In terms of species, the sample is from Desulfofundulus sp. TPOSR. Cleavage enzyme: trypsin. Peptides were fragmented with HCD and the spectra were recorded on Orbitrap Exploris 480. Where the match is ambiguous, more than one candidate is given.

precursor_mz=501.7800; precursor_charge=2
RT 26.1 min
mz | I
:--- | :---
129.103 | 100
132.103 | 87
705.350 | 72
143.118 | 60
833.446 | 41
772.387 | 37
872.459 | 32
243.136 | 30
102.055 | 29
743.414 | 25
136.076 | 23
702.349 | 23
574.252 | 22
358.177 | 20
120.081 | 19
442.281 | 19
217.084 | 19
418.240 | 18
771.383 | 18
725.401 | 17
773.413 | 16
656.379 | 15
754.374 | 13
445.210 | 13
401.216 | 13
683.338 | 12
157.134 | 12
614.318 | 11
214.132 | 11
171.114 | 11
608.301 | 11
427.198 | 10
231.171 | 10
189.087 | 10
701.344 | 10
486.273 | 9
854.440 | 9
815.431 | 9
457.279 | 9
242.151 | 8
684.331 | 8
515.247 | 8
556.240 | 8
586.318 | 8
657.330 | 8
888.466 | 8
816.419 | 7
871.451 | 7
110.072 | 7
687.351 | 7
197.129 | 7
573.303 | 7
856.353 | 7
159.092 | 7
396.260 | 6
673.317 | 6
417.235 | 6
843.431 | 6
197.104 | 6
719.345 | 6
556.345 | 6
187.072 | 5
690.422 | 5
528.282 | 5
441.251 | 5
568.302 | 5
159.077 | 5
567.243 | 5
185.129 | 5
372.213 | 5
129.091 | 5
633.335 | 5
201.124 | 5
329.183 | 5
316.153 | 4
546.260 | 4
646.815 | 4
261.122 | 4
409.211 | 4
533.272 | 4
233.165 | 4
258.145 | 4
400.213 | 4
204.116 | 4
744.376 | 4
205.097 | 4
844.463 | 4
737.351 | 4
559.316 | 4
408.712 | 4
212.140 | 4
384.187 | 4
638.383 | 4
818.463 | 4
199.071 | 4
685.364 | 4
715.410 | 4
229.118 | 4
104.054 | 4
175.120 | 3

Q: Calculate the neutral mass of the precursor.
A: 1001.545 Da = 2 × (m/z − 1.00728).

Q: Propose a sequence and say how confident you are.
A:
  DAEKAVSAVL, probability 99%

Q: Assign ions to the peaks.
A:
y1	132.10
y2	231.17
b2	187.07
b5	515.25
b6	614.32
b7	701.34
b8	772.39
b9	871.45
b7-H2O	683.34
b7-NH3	684.33
b8-H2O	754.37
b9-NH3	854.44
a2	159.08
a6	586.32
immonium E	102.06

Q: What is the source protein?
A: Integration host factor subunit alpha (GFC01_04250, A0A6N7IPI3, Desulfofundulus thermobenzoicus), residues 20 to 29 (not unique: other genes encoding it, 1).